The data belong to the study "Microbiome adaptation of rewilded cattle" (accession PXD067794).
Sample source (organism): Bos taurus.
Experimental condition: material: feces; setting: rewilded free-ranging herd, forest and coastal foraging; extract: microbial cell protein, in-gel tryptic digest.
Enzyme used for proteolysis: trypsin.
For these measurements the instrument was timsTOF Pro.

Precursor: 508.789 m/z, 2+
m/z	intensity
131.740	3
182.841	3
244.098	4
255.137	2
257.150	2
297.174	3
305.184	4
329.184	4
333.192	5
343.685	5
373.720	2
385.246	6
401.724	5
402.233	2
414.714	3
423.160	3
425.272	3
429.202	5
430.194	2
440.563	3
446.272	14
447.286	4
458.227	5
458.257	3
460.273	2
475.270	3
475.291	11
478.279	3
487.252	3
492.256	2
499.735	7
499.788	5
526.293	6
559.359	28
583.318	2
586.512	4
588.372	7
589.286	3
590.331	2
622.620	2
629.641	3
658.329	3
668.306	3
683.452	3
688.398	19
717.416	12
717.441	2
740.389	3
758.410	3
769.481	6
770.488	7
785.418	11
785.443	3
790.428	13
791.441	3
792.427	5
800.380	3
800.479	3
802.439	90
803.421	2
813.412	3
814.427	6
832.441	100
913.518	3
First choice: TLNEILASR
Probability: 99%
Formula: C43H77N13O15
Monoisotopic mass: 1015.5662 Da
Termini: one end was not made by the enzyme
Order not fixed by the main ion series: T1-L2, A7-R9
Peak labels:
  329.184 b3
  333.192 y3
  385.246 internal ILAS
  401.724 y7^2+
  446.272 y4
  458.227 b4
  499.788 prec-H2O^2+
  559.359 y5
  688.398 y6
  785.418 y7-NH3
  802.439 y7